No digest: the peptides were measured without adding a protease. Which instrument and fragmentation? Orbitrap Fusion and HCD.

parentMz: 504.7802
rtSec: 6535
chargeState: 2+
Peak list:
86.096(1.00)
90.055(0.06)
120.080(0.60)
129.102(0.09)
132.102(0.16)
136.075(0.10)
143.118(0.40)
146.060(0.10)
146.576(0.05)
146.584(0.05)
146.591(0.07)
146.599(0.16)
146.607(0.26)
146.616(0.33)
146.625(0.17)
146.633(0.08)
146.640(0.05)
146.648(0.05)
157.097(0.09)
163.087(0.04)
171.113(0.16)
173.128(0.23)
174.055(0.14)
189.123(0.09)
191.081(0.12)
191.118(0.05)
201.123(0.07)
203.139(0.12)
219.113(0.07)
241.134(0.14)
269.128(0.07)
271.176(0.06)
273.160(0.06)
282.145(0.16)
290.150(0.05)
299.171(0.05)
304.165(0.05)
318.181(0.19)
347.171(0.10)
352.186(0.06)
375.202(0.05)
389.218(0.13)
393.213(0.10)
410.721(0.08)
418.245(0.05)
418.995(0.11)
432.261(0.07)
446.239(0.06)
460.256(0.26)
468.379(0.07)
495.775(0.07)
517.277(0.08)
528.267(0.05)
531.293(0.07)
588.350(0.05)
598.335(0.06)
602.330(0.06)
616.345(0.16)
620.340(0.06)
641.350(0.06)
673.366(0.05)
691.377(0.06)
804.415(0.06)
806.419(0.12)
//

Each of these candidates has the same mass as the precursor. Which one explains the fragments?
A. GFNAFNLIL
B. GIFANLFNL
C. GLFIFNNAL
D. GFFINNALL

Option B. Series b and y, matched ions: 1 for A, 8 for B, 6 for C and 1 for D.

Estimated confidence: near certain
Assigned peaks:
86.096: Imm-L/I
120.080: Imm-F
132.102: y1
143.118: a2
171.113: b2
299.171: internal ANL
318.181: b3
375.202: y3-H2O
389.218: b4
393.213: y3
446.239: internal IFAN
495.775: prec-H2O++
588.350: a6
598.335: b6-H2O
616.345: b6
620.340: y5
691.377: y6